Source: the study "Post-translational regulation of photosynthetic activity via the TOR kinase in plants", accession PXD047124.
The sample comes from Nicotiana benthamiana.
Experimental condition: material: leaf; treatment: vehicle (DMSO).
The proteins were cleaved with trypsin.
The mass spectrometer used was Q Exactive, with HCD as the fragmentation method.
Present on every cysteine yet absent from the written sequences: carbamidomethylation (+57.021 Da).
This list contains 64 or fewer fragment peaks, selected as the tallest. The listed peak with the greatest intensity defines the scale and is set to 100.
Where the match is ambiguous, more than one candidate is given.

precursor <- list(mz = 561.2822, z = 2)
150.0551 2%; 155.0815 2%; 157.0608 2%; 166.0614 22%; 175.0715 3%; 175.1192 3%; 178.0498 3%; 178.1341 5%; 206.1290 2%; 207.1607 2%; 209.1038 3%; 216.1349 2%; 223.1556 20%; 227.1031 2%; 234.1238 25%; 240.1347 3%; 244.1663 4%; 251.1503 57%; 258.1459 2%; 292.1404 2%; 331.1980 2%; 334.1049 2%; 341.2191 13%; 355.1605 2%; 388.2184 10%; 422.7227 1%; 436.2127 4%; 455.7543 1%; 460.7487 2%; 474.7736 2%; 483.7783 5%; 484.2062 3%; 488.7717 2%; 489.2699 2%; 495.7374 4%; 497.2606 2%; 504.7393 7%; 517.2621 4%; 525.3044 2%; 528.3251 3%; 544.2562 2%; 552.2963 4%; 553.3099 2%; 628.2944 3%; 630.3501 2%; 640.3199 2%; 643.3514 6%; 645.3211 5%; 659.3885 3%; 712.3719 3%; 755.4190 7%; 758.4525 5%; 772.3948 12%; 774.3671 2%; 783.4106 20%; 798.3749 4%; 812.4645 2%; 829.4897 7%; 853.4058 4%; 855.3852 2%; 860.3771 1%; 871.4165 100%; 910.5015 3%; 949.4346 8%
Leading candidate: LHPEQEGPSK - 0.99
Monoisotopic mass: 1120.5513 Da
Mass error: -1.3 ppm
Intensity explained: 52%
Bond coverage: 7 of 9
Protein match: ABC transporter F family member 4 (LOC107820604, A0A1S4CMC7)
Protein positions: 588-597
Observed mass: 1120.550 Da
Fragment annotation: 155.0815: internal-GP, 216.1349: y2-H2O, 223.1556: a2, 227.1031: internal-PE, 251.1503: b2, 331.1980: y3, 355.1605: internal-PEQ, 388.2184: y4, 436.2127: y8 2+, 484.2062: internal-PEQE, 495.7374: y9-H2O 2+, 504.7393: y9 2+, 517.2621: y5, 628.2944: y6-NH3, 645.3211: y6, 774.3671: y7, 853.4058: y8-H2O, 871.4165: y8